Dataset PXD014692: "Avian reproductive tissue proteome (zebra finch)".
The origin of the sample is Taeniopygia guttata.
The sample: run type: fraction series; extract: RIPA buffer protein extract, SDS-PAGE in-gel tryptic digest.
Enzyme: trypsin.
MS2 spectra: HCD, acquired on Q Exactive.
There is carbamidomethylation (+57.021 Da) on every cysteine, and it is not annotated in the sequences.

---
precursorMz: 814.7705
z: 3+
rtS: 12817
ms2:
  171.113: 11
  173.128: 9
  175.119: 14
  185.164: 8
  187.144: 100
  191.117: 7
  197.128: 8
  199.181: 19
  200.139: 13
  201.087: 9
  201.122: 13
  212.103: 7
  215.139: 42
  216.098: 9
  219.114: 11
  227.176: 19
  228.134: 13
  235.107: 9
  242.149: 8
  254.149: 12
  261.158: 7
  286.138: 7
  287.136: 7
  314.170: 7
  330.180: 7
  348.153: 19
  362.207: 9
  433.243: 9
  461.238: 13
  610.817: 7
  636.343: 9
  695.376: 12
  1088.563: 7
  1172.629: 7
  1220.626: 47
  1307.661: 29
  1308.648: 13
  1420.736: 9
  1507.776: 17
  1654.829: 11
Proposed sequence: TLFAEIIFSLSPSNNISDAFKK
Assignment confidence: high
Modifications: none
Precursor mass error: +2.2 ppm
Share of listed intensity explained: 79%
Cleavages seen: 9 of 21
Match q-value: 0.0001
Species: Taeniopygia guttata
Order not shown by the fragments: T1-L2, E5-I7, P12-I16, S17-K22
Annotated peaks: a2 at 187.144, y11 at 1220.626, b2 at 215.139, y12 at 1307.661, II internal at 227.176, FAE internal at 348.153, II-CO internal at 199.181, y14 at 1507.776, NI internal at 228.134, LFAE internal at 461.238, SL internal at 201.122, NI-CO internal at 200.139, y6 at 695.376, y15 at 1654.829, FA internal at 219.114, AE internal at 201.087, SL-CO internal at 173.128, b4 at 433.243, b3 at 362.207, FS internal at 235.107, y13 at 1420.736, b2-H2O at 197.128, AEI internal at 314.170, FA-CO internal at 191.117, LF internal at 261.158, y11^2 at 610.817